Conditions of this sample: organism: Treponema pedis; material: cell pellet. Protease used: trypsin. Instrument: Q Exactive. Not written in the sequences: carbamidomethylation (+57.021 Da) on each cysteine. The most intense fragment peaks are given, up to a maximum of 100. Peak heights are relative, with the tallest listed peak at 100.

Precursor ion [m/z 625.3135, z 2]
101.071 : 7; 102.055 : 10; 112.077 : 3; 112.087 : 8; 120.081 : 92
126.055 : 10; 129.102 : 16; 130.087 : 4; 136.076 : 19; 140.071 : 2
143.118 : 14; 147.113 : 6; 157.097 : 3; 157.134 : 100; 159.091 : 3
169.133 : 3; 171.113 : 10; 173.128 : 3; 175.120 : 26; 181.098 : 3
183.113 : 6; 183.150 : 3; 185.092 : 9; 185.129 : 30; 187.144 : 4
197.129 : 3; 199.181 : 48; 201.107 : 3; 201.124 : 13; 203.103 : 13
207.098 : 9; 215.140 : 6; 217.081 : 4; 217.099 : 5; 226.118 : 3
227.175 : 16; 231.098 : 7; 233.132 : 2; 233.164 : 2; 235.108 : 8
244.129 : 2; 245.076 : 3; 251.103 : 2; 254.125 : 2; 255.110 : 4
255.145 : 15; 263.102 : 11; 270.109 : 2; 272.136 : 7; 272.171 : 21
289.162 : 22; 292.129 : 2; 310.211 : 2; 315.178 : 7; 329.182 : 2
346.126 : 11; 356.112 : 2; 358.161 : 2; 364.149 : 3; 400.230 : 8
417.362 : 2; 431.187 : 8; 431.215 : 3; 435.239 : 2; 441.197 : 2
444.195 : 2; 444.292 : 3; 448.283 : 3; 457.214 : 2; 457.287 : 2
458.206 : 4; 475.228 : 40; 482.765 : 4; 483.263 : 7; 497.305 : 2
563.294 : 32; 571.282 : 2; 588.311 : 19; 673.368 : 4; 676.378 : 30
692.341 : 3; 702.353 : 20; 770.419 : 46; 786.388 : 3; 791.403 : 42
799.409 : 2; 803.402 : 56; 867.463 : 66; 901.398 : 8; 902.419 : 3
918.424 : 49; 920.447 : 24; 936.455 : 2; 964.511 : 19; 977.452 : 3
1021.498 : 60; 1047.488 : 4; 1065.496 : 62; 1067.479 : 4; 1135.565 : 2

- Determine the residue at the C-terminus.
  R, arginine.

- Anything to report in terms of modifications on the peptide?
  Negative.

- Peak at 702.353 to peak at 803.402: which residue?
  Observed 101.049, residue mass 101.048, matched to threonine (T).

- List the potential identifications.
  AIFDTNLGENR (confident)

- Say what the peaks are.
  102.06 [imm. E]; 112.09 [imm. R-NH3]; 120.08 [imm. F]; 143.12 [internal LG-CO]; 157.13 [a2]; 171.11 [internal LG]; 175.12 [y1]; 185.13 [b2]; 217.08 [internal DT]; 235.11 [internal FD-CO]; 263.10 [internal FD]; 272.14 [y2-NH3]; 289.16 [y2]; 329.18 [internal TNL]; 364.15 [internal FDT]; 457.21 [y4-H2O]; 475.23 [y4]; 571.28 [y5-NH3]; 588.31 [y5]; 702.35 [y6]; 803.40 [y7]; 901.40 [y8-NH3]; 918.42 [y8]; 1047.49 [y9-H2O]; 1065.50 [y9]
Likely interfering peptide: LLTEDIYQPR, charge 2, m/z 624.34; its peaks: 227.18 [b2]; 272.17 [y2]; 400.23 [y3]; 563.29 [y4]; 676.38 [y5]; 791.40 [y6]; 920.45 [y7]; 1021.50 [y8]